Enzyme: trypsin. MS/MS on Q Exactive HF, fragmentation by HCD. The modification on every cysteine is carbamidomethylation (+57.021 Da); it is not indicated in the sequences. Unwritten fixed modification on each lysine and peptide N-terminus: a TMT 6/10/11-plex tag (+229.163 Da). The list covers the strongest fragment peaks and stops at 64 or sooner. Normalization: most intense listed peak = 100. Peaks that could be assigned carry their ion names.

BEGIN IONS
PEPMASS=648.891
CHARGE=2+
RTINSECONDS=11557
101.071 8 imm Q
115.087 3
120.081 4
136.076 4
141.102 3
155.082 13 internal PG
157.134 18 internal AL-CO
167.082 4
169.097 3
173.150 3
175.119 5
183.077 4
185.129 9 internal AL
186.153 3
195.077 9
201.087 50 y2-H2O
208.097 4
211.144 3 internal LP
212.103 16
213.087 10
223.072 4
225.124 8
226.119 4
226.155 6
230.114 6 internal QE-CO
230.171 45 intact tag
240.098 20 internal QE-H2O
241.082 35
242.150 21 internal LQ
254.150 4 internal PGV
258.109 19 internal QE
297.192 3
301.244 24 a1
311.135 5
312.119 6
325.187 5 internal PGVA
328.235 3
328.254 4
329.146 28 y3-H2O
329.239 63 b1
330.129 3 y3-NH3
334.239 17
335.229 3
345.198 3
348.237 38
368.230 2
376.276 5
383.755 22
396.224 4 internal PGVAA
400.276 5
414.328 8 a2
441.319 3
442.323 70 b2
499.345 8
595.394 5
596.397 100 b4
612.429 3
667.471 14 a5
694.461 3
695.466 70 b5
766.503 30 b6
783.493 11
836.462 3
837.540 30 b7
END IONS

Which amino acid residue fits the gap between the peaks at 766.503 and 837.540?
They sit 71.037 apart, and that matches alanine (A) (residue mass 71.037).

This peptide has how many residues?
11 residues.

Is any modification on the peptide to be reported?
No.

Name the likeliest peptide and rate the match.
VLPGVAALQEA (prob. 0.98)

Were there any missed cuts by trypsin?
No.

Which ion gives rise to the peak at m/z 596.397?
Peak at m/z 596.397, assigned b4: the first 4 residues (VLPG), charge 1+.